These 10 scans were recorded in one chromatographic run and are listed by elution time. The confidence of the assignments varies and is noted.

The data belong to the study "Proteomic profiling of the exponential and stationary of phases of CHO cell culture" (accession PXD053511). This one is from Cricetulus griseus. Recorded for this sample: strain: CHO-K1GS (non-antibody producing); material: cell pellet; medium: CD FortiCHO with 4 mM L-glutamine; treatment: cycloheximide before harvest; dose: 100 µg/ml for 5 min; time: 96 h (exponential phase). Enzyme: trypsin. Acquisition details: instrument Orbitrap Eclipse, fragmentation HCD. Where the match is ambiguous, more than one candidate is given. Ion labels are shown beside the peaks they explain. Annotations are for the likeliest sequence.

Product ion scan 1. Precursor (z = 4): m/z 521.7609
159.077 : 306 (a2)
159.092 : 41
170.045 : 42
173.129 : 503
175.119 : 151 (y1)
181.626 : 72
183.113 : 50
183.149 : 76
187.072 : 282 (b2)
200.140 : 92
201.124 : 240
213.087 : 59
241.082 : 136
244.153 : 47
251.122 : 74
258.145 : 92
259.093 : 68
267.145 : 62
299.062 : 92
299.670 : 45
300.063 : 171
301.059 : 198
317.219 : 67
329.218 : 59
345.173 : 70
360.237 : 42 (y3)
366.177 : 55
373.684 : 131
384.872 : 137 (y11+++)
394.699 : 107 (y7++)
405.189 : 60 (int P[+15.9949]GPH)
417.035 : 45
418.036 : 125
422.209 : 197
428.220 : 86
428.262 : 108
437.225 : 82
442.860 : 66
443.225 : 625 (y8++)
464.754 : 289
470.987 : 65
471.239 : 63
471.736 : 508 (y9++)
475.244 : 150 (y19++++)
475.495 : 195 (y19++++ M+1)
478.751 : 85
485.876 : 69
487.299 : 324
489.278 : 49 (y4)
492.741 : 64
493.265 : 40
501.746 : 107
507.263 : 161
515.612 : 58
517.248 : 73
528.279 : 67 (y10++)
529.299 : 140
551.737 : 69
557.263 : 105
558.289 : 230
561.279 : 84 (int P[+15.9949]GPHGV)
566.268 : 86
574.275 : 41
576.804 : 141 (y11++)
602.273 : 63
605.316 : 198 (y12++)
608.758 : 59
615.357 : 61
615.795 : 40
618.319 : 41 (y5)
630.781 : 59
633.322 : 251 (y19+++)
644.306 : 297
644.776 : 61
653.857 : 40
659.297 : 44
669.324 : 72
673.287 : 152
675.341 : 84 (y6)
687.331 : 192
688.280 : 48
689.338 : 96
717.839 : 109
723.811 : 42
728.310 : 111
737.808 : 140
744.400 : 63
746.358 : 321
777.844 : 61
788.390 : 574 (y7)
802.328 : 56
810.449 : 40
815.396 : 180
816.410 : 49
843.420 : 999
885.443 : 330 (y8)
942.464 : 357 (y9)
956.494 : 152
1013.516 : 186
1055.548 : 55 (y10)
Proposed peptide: GEP[+15.9949]GPHGVQGPIGPP[+15.9949]GEEGKR (0.60)

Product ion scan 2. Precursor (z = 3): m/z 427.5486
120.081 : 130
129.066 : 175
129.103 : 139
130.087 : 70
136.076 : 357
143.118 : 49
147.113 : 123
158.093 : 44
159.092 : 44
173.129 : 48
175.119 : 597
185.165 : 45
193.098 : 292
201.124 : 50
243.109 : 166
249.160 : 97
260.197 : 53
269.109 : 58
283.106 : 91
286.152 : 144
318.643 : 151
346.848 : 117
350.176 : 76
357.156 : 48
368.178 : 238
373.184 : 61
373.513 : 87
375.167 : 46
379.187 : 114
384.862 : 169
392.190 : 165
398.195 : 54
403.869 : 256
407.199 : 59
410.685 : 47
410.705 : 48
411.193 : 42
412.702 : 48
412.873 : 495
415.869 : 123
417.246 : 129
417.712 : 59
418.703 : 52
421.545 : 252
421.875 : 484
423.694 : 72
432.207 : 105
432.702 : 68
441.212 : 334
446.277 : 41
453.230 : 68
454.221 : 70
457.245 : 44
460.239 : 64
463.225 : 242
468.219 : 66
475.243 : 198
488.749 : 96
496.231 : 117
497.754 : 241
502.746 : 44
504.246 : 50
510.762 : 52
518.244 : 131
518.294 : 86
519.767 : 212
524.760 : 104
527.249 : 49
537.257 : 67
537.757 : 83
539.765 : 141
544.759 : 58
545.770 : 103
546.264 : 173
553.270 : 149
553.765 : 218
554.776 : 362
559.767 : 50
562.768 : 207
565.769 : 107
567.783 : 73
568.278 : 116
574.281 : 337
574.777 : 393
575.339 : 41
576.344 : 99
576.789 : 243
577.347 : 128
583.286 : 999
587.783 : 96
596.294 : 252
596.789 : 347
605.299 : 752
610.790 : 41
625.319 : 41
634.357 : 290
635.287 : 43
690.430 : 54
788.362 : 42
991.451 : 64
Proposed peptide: no confident match

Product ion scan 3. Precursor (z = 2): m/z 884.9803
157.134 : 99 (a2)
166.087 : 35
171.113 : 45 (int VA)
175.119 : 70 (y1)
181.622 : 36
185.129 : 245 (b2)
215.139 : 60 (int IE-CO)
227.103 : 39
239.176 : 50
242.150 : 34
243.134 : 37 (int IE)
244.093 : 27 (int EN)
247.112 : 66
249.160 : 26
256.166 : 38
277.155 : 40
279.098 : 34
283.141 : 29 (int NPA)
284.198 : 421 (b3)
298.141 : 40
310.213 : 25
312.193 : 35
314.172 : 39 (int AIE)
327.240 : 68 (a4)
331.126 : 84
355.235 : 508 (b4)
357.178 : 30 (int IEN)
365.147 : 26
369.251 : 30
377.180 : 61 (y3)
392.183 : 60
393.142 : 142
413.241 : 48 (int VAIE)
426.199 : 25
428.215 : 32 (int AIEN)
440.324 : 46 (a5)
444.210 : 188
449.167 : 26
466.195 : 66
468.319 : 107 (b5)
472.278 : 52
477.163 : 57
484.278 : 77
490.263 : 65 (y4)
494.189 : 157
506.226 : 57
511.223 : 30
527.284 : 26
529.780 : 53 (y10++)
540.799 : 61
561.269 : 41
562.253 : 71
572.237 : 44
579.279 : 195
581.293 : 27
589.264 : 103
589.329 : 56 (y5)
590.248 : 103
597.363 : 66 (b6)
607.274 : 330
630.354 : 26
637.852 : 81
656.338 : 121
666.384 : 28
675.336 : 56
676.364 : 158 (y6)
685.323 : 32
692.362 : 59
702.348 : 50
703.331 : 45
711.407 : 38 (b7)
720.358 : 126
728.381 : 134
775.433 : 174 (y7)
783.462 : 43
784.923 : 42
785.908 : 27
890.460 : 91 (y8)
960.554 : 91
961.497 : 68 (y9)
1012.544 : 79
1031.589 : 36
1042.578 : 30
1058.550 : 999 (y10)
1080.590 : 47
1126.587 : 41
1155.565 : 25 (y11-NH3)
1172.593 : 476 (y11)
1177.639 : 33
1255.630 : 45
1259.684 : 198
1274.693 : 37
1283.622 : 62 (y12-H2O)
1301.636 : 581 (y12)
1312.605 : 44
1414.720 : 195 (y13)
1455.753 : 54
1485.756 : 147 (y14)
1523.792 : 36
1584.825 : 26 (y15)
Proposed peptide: AIVAIENPADVSVIS[+27.9949]SR (0.45); else AIVAIENPADVSVISS[+27.9949]R (0.45)
Positional isomers that this scan does not fully resolve.

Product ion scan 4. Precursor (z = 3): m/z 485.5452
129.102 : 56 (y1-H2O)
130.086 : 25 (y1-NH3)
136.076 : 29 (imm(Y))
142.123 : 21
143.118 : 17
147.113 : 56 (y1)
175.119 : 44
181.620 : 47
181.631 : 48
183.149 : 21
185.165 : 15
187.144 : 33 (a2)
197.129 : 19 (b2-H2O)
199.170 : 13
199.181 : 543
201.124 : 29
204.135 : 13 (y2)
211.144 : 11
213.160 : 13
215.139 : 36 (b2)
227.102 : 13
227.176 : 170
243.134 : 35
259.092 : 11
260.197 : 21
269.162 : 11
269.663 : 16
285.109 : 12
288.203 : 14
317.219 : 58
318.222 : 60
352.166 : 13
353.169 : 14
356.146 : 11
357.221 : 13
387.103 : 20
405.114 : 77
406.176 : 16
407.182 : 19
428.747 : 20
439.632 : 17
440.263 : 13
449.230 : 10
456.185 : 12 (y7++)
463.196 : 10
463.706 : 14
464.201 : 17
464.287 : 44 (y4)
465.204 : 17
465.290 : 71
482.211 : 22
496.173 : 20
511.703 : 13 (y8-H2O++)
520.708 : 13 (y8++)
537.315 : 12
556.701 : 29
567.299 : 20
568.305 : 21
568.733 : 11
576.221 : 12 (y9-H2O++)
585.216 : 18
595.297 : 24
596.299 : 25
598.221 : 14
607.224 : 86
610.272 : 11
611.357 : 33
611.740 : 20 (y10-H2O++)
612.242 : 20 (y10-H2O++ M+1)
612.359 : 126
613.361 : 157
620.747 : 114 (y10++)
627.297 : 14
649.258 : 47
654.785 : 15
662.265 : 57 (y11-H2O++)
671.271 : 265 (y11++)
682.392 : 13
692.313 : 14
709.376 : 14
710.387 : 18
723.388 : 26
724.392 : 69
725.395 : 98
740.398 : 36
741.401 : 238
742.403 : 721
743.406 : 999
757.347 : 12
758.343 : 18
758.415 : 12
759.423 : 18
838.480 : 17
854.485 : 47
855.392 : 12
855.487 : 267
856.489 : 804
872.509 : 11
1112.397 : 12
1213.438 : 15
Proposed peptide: ITAEEMYDIFGK + a calcium ion in place of two protons (+37.947 Da) (site open) (0.40)

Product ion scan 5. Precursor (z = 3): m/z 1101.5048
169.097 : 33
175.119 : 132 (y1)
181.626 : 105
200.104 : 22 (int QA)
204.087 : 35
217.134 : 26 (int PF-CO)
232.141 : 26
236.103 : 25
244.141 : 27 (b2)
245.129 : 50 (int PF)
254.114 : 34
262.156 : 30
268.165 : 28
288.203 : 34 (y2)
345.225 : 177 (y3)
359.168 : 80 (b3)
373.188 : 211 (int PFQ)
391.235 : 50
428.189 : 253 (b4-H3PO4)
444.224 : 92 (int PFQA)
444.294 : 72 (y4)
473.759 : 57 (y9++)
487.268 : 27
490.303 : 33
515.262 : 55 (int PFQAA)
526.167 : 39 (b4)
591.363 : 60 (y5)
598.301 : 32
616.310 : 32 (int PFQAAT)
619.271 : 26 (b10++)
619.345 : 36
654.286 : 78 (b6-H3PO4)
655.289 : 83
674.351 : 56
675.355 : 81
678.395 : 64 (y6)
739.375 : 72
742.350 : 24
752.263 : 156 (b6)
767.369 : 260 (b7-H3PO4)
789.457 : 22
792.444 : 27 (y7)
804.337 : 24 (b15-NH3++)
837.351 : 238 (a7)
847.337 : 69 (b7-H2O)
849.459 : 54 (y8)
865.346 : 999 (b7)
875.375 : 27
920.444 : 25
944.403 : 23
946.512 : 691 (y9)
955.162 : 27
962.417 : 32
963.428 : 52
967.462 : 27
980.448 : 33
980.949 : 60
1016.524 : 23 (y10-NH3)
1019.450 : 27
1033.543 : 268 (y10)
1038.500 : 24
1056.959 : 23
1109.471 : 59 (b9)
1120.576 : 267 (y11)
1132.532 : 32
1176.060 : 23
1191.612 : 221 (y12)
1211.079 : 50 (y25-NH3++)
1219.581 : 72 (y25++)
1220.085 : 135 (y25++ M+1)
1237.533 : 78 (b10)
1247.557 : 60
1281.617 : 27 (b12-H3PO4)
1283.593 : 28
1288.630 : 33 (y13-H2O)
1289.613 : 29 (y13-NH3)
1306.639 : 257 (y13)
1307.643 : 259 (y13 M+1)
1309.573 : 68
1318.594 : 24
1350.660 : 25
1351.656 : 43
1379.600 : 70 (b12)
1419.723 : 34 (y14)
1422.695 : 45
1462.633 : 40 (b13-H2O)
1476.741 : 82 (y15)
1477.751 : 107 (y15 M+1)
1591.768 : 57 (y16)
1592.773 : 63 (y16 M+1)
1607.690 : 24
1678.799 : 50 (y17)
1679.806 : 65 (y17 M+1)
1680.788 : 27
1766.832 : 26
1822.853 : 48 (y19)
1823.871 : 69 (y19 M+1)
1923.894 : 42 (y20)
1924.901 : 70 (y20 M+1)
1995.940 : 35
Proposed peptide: RSDS[+79.9663]PEIPFQAATGSSDGLDASSPGNSFVGLR (0.98)
Modified residues: phosphorylation on S4; Mass error: +1.1 ppm; Matched intensity: 80%

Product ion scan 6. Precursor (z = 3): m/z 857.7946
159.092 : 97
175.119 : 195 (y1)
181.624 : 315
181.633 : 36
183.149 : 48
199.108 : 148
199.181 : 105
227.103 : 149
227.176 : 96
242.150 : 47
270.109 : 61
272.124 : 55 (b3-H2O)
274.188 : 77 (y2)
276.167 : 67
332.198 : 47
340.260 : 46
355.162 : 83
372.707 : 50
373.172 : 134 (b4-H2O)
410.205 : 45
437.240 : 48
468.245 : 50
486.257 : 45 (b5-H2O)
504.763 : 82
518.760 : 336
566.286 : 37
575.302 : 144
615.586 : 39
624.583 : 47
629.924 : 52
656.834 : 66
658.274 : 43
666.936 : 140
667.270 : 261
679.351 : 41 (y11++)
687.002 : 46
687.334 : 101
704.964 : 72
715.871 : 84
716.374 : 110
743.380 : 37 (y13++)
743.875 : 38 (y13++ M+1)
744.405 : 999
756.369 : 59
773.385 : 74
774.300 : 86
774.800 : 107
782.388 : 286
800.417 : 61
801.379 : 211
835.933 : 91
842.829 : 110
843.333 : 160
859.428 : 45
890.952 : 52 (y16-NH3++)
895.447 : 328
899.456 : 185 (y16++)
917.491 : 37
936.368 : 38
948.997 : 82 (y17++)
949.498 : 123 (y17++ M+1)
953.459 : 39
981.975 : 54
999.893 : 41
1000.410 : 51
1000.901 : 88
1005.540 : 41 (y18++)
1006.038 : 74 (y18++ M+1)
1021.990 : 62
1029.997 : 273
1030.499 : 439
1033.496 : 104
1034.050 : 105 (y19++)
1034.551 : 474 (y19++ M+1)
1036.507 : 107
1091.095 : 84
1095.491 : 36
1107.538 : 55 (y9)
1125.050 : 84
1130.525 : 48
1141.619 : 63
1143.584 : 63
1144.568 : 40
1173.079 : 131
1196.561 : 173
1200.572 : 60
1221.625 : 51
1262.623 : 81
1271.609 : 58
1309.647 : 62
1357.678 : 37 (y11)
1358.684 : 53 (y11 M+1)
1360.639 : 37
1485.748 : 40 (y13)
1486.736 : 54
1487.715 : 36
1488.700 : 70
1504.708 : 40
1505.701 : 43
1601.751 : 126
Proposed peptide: STTTIGLVQALGAHLNQNVFAC[+57.0215]VR selected as M+1 (0.90)
Modified residues: carbamidomethylation on C22; Matched intensity: 18%

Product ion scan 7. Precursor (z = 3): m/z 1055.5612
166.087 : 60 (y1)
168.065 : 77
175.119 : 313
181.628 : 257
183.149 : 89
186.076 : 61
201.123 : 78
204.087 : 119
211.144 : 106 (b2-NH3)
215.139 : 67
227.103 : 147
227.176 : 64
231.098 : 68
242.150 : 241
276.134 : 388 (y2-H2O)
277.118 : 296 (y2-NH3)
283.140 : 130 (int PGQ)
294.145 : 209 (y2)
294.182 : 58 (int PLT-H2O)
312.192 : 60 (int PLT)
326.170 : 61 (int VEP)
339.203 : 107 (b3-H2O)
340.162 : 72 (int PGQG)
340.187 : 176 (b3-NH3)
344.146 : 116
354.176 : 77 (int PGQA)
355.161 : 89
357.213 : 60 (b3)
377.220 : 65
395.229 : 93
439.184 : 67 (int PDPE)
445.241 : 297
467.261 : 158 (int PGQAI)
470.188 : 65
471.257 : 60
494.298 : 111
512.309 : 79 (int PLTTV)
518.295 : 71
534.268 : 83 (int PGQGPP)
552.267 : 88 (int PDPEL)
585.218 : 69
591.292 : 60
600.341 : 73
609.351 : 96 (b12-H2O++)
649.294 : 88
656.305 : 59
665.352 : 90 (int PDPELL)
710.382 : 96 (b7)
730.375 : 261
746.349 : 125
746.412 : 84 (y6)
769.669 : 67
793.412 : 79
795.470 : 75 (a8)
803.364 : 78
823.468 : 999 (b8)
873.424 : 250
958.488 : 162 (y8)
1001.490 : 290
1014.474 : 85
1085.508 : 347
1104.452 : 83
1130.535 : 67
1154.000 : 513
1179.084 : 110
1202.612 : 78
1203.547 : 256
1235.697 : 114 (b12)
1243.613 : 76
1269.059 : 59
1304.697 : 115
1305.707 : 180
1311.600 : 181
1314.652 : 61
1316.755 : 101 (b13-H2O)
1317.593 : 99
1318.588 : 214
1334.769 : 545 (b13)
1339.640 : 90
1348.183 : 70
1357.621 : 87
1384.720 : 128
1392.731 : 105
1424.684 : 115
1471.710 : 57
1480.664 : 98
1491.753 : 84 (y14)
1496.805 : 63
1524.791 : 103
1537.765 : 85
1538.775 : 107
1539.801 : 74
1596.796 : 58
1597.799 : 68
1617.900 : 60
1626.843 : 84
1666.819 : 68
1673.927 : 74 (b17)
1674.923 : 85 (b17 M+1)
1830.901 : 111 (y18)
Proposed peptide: KVEPGQAIPLTTVPGQGPPPGGQPDPELLQF (0.90)
Modified residues: none; Mass error: +2.0 ppm; Matched intensity: 38%

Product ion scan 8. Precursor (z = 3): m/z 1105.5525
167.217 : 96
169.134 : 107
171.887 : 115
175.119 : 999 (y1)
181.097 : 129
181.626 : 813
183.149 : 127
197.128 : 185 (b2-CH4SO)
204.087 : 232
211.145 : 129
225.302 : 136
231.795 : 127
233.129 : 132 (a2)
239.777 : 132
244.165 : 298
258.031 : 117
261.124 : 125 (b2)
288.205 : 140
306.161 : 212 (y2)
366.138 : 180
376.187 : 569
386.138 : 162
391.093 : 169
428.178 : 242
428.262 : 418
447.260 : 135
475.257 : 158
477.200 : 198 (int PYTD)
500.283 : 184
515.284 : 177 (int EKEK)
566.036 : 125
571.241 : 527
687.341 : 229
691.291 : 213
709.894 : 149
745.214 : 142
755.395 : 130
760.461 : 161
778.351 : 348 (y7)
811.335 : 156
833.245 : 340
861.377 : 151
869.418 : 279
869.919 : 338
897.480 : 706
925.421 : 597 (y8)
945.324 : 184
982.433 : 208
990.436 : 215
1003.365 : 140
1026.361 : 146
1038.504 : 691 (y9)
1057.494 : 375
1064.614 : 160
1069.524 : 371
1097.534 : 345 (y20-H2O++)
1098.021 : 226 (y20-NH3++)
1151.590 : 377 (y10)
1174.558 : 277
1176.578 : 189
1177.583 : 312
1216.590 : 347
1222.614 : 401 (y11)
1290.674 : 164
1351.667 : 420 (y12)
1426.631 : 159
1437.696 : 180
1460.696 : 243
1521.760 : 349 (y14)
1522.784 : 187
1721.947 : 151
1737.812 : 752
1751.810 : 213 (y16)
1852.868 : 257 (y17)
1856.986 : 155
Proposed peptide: LM[+15.9949]N[+0.9840]VIEKEKVPYTDDGLEAIIFTAQGDMR selected as M+1 (0.90)
Modified residues: oxidation on M2 and deamidation on N3; Matched intensity: 32%

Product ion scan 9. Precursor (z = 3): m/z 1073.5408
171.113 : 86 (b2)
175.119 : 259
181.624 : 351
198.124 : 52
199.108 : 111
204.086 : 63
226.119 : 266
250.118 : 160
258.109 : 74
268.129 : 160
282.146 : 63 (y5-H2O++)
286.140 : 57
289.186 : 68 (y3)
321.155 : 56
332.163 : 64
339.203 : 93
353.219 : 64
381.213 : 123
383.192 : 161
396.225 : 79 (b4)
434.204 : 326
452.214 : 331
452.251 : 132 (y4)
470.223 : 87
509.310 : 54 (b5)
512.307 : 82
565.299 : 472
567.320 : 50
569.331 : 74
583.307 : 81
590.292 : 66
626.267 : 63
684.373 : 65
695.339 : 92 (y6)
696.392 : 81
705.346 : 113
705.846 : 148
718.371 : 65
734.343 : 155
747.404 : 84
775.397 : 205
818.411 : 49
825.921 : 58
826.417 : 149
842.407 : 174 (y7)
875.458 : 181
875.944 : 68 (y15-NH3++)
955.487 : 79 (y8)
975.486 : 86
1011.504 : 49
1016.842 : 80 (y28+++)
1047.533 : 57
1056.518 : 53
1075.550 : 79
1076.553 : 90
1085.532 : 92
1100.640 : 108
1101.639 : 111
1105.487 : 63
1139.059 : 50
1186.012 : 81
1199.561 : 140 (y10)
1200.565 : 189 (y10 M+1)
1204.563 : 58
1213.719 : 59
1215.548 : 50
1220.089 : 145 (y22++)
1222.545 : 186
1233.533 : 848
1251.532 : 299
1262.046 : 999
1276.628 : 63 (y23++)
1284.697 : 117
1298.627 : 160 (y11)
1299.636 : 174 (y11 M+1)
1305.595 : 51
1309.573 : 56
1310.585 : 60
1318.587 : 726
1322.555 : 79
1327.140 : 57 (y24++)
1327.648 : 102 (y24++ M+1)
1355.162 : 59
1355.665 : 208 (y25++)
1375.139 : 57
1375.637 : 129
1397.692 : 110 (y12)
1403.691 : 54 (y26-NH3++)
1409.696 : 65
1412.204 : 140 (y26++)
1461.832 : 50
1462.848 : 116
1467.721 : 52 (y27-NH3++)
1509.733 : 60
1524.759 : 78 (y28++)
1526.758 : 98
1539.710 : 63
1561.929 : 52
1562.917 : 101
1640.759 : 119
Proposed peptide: GLPQLGTLGAGN[+0.9840]HYAEIQVVDEIFNEYAAK (0.65); else GLPQLGTLGAGNHYAEIQ[+0.9840]VVDEIFNEYAAK (0.25)
Positional isomers that this scan does not fully resolve.

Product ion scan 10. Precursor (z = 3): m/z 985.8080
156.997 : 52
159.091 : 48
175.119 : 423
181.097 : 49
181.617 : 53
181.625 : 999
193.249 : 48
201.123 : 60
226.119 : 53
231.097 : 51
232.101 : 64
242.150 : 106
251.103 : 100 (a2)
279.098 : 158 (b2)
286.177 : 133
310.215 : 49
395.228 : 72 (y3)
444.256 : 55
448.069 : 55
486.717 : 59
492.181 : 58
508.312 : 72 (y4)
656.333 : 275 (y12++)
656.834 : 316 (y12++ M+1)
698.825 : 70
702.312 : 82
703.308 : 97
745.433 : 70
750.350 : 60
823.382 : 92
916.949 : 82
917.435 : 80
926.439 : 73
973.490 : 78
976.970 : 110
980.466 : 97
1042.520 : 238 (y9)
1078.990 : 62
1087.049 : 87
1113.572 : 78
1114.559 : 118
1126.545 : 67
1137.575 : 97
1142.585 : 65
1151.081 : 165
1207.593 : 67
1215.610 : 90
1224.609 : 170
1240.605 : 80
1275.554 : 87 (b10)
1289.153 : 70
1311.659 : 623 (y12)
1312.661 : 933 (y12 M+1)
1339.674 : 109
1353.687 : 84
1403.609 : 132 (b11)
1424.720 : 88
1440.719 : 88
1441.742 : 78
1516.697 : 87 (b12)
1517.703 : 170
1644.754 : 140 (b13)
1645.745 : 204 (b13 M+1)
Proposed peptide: YDTEFQNLLEQLQPTAGNAYELFTK, carrying a sodium ion in place of a proton (+21.982 Da) at an undetermined site (0.40)